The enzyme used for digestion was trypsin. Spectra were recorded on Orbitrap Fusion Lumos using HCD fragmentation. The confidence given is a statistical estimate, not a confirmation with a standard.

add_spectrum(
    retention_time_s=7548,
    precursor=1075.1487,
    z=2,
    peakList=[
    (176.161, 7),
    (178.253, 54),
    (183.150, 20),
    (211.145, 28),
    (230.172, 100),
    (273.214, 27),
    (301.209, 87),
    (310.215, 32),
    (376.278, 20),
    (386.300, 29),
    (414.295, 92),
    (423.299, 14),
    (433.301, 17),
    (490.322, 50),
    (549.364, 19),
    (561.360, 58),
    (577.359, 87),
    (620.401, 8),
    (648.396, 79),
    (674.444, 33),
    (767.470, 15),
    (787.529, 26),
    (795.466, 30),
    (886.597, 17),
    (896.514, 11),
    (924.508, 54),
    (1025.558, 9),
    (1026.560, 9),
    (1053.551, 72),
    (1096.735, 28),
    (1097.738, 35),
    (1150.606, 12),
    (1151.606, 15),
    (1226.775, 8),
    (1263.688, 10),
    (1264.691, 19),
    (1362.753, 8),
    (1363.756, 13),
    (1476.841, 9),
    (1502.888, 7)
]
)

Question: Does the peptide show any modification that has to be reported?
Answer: Yes. To be listed: a TMT 6/10/11-plex tag on the N-terminus and a TMT 6/10/11-plex tag on K16.

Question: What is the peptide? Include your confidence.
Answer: (tmt)-ALYAFEEPIVLIAGGK(tmt)
Confidence: secure, 99%

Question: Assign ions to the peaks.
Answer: 183.15 = PI-CO internal, 211.15 = PI internal, 230.17 = tag ion, 273.21 = a1, 301.21 = b1, 310.22 = PIV internal, 376.28 = y1, 386.30 = a2, 414.30 = b2, 423.30 = PIVL internal, 433.30 = y2, 490.32 = y3, 549.36 = a3, 561.36 = y4, 577.36 = b3, 620.40 = a4, 648.40 = b4, 674.44 = y5, 767.47 = a5, 787.53 = y6, 795.47 = b5, 886.60 = y7, 896.51 = a6, 924.51 = b6, 1025.56 = a7, 1026.56 = a7 M+1, 1053.55 = b7, 1096.74 = y9, 1097.74 = y9 M+1, 1150.61 = b8, 1151.61 = b8 M+1, 1263.69 = b9, 1362.75 = b10, 1363.76 = b10 M+1

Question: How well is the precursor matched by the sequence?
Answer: Against the calculated m/z of 1075.1373, the error is +10.6 ppm.